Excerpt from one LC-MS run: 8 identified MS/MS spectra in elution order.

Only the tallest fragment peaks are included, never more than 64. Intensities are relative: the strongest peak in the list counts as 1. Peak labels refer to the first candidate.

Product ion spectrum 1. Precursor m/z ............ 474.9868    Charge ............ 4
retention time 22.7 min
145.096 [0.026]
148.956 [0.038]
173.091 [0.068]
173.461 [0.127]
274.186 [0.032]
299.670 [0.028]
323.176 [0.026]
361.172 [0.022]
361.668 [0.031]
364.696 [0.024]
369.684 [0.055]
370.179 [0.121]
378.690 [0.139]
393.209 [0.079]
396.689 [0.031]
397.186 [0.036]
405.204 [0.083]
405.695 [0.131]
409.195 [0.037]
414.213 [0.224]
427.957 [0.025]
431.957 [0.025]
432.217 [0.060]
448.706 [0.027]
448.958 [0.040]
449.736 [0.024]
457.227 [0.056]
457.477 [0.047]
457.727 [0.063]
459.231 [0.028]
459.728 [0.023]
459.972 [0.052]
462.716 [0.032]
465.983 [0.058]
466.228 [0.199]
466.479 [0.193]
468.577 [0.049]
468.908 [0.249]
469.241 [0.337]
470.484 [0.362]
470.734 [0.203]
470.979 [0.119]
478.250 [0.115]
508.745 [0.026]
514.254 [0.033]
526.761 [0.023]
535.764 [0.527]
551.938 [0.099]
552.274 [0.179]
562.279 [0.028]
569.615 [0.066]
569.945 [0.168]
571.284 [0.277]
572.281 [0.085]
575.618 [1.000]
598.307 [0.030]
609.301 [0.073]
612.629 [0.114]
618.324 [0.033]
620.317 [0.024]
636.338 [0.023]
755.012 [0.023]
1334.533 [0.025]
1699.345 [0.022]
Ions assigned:
- 299.67: y6++
- 449.74: y10++
- 478.25: y11++
- 535.76: y12++
- 571.28: y13++
- 551.94: y17+++
- 575.62: y18+++
- 609.30: y19+++
- 457.23: y19++++
- 173.09: b2+
- 378.69: b7++
- 414.21: b8++
- 469.24: y11-H2O++
- 526.76: y12-H2O++
- 562.28: y13-H2O++
- 369.68: b7-H2O++
- 370.18: b7-NH3++
- 405.20: b8-H2O++
- 405.70: b8-NH3++
- 462.72: b9-H2O++
- 145.10: a2+
- 470.48: p-H2O++++
- 470.73: p-NH3++++
- 457.48: y19++++ 13C
- 457.73: y19++++ 13C2
- 552.27: y17+++ 13C
Rank 1: ATANRNQADGAGTAHVSAGK (probable, 90%)
Formula: C75H125N29O29 | Stretches of unproven order: N4-Q7, A11-A14, H15-K20

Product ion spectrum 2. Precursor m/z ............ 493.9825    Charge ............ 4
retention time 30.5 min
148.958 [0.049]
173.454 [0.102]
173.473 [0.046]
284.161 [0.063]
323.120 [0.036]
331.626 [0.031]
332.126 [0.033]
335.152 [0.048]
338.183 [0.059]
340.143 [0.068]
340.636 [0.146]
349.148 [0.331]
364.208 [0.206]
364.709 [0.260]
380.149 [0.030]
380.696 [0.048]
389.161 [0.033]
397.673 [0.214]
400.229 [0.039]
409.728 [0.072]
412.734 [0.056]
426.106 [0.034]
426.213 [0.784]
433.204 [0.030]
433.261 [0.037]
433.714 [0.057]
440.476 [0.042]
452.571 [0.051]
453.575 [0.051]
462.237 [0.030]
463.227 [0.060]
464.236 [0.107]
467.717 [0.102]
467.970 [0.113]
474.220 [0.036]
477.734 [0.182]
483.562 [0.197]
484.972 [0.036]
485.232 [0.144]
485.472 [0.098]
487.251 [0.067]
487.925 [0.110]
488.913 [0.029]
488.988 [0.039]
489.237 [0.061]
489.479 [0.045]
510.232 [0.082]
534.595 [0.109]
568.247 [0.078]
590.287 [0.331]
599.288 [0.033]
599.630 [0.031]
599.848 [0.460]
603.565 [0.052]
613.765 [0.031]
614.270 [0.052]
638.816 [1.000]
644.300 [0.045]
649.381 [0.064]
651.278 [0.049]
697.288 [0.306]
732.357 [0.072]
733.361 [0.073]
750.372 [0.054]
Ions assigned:
- 644.30: y6+
- 477.73: y9++
- 590.29: y11++
- 638.82: y12++
- 426.21: y12+++
- 568.25: b5+
- 697.29: b6+
- 349.15: b6++
- 397.67: b7++
- 510.23: b9++
- 340.14: b6-H2O++
- 340.64: b6-NH3++
- 389.16: b7-NH3++
- 489.48: p-H2O++++
Rank 1: SSHQQEPPQPNVSESHGK (probable, 90%)
Formula: C81H125N27O31 | Taxon: Mus musculus | Stretches of unproven order: S1-Q5, P8-Q9, P10-V12, S13-K18

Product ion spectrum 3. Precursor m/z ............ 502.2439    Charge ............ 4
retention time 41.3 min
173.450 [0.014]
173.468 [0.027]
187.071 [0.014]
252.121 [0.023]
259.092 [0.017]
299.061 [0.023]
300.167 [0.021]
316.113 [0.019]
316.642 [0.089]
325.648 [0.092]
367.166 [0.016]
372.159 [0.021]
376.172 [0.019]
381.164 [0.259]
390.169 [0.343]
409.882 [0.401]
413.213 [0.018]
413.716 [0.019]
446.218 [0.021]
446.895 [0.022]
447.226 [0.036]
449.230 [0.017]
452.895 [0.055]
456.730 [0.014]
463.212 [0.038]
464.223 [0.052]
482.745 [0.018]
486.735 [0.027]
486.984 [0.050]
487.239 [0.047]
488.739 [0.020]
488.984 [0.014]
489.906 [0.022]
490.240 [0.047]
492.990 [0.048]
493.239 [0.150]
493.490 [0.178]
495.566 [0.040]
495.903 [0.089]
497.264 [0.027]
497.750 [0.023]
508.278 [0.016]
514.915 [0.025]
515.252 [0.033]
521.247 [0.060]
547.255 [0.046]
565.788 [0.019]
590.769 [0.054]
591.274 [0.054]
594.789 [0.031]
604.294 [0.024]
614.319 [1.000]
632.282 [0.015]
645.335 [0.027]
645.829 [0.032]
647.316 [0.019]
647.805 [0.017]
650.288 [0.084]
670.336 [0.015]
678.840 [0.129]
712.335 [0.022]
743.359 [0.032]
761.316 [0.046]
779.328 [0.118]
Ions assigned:
- 508.28: y9++
- 565.79: y10++
- 614.32: y11++
- 409.88: y11+++
- 678.84: y12++
- 452.90: y12+++
- 743.36: y13++
- 514.92: y14+++
- 464.22: b5+
- 521.25: b6+
- 650.29: b7+
- 325.65: b7++
- 779.33: b8+
- 390.17: b8++
- 446.22: b5-H2O+
- 252.12: b6-H2O++
- 632.28: b7-H2O+
- 316.64: b7-H2O++
- 761.32: b8-H2O+
- 381.16: b8-H2O++
- 187.07: internal GE
- 259.09: internal EE
- 316.11: internal GEE
- 515.25: y14+++ 13C
Rank 1: HAPGTGEEPDAQVPTSERK (probable, 90%)
Formula: C83H132N26O32 | Taxon: Mus musculus | Stretches of unproven order: H1-T5, A11-K19

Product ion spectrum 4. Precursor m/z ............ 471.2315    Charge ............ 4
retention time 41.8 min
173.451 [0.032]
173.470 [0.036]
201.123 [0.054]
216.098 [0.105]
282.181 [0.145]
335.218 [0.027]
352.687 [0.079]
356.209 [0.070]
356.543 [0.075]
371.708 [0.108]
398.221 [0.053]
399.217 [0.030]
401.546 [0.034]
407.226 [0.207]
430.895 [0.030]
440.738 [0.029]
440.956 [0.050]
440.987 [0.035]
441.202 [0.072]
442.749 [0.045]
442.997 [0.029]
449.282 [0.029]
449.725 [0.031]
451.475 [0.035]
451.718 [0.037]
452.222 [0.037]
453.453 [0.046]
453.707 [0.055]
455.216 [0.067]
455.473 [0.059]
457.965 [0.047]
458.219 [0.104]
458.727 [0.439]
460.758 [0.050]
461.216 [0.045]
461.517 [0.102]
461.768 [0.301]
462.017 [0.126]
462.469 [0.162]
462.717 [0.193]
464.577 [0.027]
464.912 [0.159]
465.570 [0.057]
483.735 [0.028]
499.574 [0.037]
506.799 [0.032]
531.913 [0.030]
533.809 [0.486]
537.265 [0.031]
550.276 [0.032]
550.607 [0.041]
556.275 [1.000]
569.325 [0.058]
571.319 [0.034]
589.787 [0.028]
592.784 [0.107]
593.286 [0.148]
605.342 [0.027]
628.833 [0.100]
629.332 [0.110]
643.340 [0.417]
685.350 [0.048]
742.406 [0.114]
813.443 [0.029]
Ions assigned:
- 352.69: y6++
- 458.73: y8++
- 499.57: y13+++
- 537.27: y14+++
- 556.28: y15+++
- 216.10: b2+
- 483.74: b9++
- 449.73: y8-H2O++
- 550.28: y10-NH3++
Rank 1: SQGLHENSIPDNETGRK (probable, 90%)
Formula: C76H124N26O30 | Stretches of unproven order: S1-Q2, H5-I9, P10-D11, N12-K17

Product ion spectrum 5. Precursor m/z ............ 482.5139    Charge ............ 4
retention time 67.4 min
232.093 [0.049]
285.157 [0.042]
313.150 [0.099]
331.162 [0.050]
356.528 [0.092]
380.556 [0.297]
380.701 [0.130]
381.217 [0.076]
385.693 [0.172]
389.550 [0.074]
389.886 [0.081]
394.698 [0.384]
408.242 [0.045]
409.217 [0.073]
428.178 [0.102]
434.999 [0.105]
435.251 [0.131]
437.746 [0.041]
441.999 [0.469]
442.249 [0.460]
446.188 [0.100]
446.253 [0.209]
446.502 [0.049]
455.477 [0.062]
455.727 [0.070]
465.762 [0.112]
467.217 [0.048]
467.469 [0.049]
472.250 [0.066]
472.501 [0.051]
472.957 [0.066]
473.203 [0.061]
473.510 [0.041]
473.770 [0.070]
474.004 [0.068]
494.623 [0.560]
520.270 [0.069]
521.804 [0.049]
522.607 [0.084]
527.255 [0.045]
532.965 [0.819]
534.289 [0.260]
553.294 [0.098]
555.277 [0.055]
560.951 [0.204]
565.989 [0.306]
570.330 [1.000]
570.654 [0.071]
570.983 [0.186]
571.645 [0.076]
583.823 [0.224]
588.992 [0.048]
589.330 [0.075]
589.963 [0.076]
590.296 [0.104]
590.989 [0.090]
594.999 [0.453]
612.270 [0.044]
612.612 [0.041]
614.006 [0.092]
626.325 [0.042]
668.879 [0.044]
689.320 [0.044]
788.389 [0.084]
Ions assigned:
- 408.24: y7++
- 521.80: y10++
- 570.33: y11++
- 380.56: y11+++
- 494.62: y14+++
- 532.97: y15+++
- 565.99: y16+++
- 595.00: y17+++
- 446.50: y17++++
- 614.01: y18+++
- 232.09: b3+
- 331.16: b4+
- 446.19: b5+
- 689.32: b7+
- 788.39: b8+
- 394.70: b8++
- 313.15: b4-H2O+
- 428.18: b5-H2O+
- 385.69: b8-H2O++
Rank 1: SGSVDSRVPGGLPTSNLRK (secure, 99%)
Formula: C80H139N27O28 | Taxon: Mus musculus | Stretches of unproven order: S6-R7, G10-L12, P13-K19

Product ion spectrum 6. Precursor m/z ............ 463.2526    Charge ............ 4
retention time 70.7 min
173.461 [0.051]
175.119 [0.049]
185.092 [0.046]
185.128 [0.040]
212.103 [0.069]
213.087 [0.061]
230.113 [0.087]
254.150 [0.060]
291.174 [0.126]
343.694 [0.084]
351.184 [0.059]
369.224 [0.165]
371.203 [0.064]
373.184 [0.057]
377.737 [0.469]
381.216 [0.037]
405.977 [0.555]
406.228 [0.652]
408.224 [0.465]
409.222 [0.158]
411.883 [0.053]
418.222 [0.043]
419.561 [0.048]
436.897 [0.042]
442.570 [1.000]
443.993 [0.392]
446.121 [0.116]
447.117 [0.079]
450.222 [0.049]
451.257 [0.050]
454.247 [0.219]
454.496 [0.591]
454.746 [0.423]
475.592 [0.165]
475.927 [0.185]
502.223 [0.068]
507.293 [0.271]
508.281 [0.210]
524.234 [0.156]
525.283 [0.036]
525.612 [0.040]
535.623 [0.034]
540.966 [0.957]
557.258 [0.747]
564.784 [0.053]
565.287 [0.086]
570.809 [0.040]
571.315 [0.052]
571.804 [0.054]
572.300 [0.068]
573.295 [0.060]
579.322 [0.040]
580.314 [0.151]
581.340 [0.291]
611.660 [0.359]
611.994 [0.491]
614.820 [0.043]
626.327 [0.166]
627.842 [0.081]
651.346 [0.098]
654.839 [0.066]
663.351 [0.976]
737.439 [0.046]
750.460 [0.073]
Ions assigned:
- 371.20: y3+
- 581.34: y5+
- 291.17: y5++
- 614.82: y10++
- 663.35: y11++
- 442.57: y11+++
- 475.59: y12+++
- 540.97: y14+++
- 405.98: y14++++
- 230.11: b2+
- 654.84: y11-NH3++
- 212.10: b2-H2O+
- 213.09: b2-NH3+
- 408.22: b4-H2O+
- 507.29: b5-H2O+
- 508.28: b5-NH3+
- 626.33: b11-H2O++
- 373.18: internal RES
- 406.23: y14++++ 13C
- 475.93: y12+++ 13C
Rank 1: QTPVVPFRESQPLHSK (probable, 90%)
Formula: C83H132N24O24 | Taxon: Mus musculus | Stretches of unproven order: Q1-T2, P3-V4, F7-Q11, P12-L13, H14-K16

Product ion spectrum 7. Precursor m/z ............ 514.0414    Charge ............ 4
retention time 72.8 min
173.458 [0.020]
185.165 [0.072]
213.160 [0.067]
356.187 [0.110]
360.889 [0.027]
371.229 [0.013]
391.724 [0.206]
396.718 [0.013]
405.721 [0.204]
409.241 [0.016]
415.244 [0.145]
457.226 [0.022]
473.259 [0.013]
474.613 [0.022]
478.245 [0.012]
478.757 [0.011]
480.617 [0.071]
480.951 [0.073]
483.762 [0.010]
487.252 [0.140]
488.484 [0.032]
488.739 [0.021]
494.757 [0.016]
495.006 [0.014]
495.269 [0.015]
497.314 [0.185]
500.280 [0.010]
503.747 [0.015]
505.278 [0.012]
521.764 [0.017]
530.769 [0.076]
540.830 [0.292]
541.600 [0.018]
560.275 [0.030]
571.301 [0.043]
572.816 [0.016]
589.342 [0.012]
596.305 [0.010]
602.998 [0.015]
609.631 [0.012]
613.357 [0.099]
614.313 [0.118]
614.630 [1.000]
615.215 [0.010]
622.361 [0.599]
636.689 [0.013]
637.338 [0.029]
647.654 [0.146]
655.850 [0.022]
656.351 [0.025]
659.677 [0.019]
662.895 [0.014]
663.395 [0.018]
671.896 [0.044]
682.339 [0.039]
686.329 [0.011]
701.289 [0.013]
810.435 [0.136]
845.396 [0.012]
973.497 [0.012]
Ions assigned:
- 497.31: y9++
- 540.83: y10++
- 360.89: y10+++
- 622.36: y11++
- 415.24: y11+++
- 671.90: y12++
- 480.62: y13+++
- 371.23: b3+
- 614.31: b6+
- 356.19: b7++
- 810.44: b8+
- 405.72: b8++
- 973.50: b9+
- 487.25: b9++
- 530.77: b10++
- 613.36: y11-H2O++
- 662.90: y12-H2O++
- 596.31: b6-H2O+
- 396.72: b8-H2O++
- 478.25: b9-H2O++
- 521.76: b10-H2O++
- 480.95: y13+++ 13C
- 663.40: y12-H2O++ 13C
Rank 1: KLEEGGPVYSPPAQVVVRK (probable, 90%)
Formula: C93H153N25O27 | Taxon: Mus musculus | Stretches of unproven order: K1-E3, E4-G6, P11-K19

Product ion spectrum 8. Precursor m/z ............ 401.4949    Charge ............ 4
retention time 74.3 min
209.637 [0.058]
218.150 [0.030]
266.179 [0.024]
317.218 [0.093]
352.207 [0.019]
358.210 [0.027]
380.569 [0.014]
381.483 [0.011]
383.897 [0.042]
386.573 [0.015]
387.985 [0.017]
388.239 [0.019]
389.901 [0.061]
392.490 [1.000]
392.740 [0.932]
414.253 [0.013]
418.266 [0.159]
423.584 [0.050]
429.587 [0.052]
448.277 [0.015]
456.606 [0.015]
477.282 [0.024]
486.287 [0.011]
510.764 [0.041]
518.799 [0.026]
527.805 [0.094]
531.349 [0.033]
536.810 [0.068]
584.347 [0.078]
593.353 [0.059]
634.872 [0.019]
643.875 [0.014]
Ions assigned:
- 218.15: y2+
- 317.22: y3+
- 418.27: y4+
- 209.64: y4++
- 531.35: y5+
- 266.18: y5++
- 486.29: b9++
- 536.81: b10++
- 358.21: b10+++
- 593.35: b11++
- 643.88: b12++
- 429.59: b12+++
- 477.28: b9-H2O++
- 527.81: b10-H2O++
- 584.35: b11-H2O++
- 634.87: b12-H2O++
Rank 1: EIVHKPGPITLTVAK (probable, 90%)
Formula: C74H127N19O20 | Taxon: Mus musculus | Stretches of unproven order: E1-I9, A14-K15

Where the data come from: Sample species: Mus musculus. Synaptosomes/microsomes isolated by sucrose-gradient centrifugation, cross-linked with 1 mM DSSO, reduced, alkylated, Lys-C/trypsin digested, SCX fractionated; C18 reversed-phase LC on Orbitrap with CID-MS2-MS3-ETD-MS2 acquisition. The sample: run type: fraction series; strain: C57BL/6; material: hippocampus; extract: synaptosome fraction; treatment: DSSO cross-linking; fraction: SCX fraction 18. Proteolysis was carried out with trypsin. Mass spectrometer: LTQ Orbitrap Elite. Fragmentation method: CID.